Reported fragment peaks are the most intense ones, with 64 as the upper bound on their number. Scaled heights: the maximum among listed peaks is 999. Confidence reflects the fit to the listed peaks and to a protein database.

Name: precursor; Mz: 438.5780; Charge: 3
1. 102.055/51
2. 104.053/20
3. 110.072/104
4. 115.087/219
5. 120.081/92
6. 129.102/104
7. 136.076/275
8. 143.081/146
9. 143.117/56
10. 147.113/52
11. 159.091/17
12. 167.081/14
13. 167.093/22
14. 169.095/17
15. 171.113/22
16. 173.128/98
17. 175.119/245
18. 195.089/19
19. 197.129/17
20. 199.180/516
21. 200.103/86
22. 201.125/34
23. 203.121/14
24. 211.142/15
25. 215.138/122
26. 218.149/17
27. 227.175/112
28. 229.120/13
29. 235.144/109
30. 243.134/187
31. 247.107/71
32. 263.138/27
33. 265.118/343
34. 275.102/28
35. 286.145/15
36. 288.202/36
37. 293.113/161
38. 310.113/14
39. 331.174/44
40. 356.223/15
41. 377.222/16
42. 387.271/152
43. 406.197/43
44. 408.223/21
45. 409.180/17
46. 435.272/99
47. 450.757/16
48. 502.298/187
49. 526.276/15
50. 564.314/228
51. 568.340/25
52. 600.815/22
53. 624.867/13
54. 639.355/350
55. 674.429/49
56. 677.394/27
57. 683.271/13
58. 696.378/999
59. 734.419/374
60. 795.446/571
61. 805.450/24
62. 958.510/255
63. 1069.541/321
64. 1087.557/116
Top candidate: LLEYVGHDVLR [almost certain, 99%]
Theoretical neutral mass: 1312.7139 Da
Error: -1.3 ppm
Intensity explained: 72%
Bonds covered: 10 of 10
Organism: Nematostella vectensis
Stretches of unproven order: none
Assigned peaks:
- y1, 175.119
- y2, 288.202
- y3, 387.271
- y4, 502.298
- y5, 639.355
- y6, 696.378
- y7, 795.446
- y8, 958.510
- y9, 1087.557
- y10(2+), 600.815
- b2, 227.175
- b3, 356.223
- y9-18, 1069.541
- a2, 199.180
- internal GH-28, 167.093
- internal GH, 195.089
- internal LE-28, 215.138
- internal YV-28, 235.144
- internal LE, 243.134
- internal YV, 263.138
- internal EY-28, 265.118
- internal EY-18, 275.102
- internal EY, 293.113
- internal GHD, 310.113
- internal LEY, 406.197
- internal VGHD, 409.180
- immonium E, 102.055
- immonium H, 110.072
- immonium Y, 136.076

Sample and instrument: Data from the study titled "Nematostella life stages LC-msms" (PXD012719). The sample originates from Nematostella vectensis. Proteins were proteolysed with trypsin. These spectra were measured on Q Exactive. Fragment m/z values are singly charged equivalents where a charge could be assigned, and as recorded otherwise.